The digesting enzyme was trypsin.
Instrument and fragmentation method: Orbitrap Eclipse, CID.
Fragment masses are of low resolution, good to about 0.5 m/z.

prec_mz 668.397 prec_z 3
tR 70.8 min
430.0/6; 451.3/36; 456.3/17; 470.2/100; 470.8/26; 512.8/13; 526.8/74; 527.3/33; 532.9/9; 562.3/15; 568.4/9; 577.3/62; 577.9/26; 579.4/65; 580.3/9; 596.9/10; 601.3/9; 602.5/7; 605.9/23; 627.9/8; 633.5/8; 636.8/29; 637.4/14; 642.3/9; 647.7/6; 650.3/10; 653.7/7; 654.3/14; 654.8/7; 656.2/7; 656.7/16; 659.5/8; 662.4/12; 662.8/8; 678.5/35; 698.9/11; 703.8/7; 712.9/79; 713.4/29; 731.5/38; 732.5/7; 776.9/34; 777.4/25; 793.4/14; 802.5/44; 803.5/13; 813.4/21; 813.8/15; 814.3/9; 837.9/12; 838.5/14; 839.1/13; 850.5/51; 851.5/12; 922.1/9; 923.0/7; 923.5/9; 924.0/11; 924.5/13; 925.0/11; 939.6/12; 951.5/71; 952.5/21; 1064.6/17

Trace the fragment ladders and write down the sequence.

The 3+ precursor ion, m/z 668.397, has neutral mass 2002.169 Da.

y series, read from the C-terminus, starting from water plus a proton (19.018):
y1 451.3: +432.3 = K(+304.21)
y2 579.4: +128.1 = Q
y3 678.5: +99.1 = V
y4 793.4: +114.9 = D
y5 850.5: +57.1 = G
y6 951.5: +101.0 = T
y7 1064.6: +113.1 = L/I
Intact peptide (MH+) less the final y ion: 938.6 = a gap, not read here

b series from the N-terminal end, starting value H+ (1.007):
b ion 602.5: +601.5 = a gap that may be C(+57.02) + H, after taking off the terminal +304.21 (this step gives no order)
b ion 731.5: +129.0 = E
b ion 802.5: +71.0 = A
b ion 939.6: +137.1 = H

The steps fix [601.5]EAHLTGDVQK[+304.2071], where a mass stands for residues that they leave open. L = Leu or Ile.

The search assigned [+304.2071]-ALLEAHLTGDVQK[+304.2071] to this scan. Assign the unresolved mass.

Gap 601.5 -> [+304.2071]-ALL (601.412)
The peptide's calculated mass is 2002.171 Da.

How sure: firm, 99%
Annotated peaks: b6++ 470.2; b11++ 712.9; b7++ 526.8; y6 951.5; y2 579.4; b8++ 577.3; y5 850.5; b5 802.5; b4 731.5; y1 451.3; y3 678.5; b12++ 776.9; y9++ 636.8; b9++ 605.9; y6 13C 952.5; y7 1064.6; y2-NH3 562.3; y4 793.4; b10-H2O++ 654.3; b5 13C 803.5; y5 13C 851.5; prec-H2O+++ 662.4; b6 939.6; b9-H2O++ 596.9; y2 13C 580.3; y7++ 532.9; b8-H2O++ 568.4; y8++ 601.3; y9-H2O++ 627.9; b3 602.5; b4 13C 732.5; b11-H2O++ 703.8